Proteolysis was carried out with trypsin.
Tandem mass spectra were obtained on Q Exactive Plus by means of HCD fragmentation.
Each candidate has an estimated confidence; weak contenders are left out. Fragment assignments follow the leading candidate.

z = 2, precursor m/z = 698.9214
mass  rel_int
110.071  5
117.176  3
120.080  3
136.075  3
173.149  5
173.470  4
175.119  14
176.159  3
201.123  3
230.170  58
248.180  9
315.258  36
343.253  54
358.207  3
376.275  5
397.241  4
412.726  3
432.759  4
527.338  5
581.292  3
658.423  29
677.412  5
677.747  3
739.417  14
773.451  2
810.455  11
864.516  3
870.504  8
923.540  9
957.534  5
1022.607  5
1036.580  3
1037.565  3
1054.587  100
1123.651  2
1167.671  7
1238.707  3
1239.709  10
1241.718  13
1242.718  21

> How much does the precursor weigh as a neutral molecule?
Mass (neutral) 1395.828 Da, computed as (m/z − 1.00728) × 2.

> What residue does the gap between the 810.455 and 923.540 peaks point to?
A residue mass of 113.084, that of leucine or isoleucine (L/I), matches the observed gap of 113.085.

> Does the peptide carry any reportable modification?
Yes (a TMT 6/10/11-plex tag on the N-terminus).

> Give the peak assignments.
175.119 y1
201.123 int VT
230.170 intact tag
315.258 a1
343.253 b1
358.207 y3-NH3
527.338 b3
581.292 int PSPDAL
658.423 y6
739.417 b5
773.451 y7
810.455 b6
870.504 y8
923.540 b7
957.534 y9
1022.607 b8
1036.580 y10-H2O
1037.565 y10-NH3
1054.587 y10
1123.651 b9

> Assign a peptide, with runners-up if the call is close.
(+229.16)-LPSPDALVTVR - almost certain

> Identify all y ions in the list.
y1, y6, y7, y8, y9 and y10.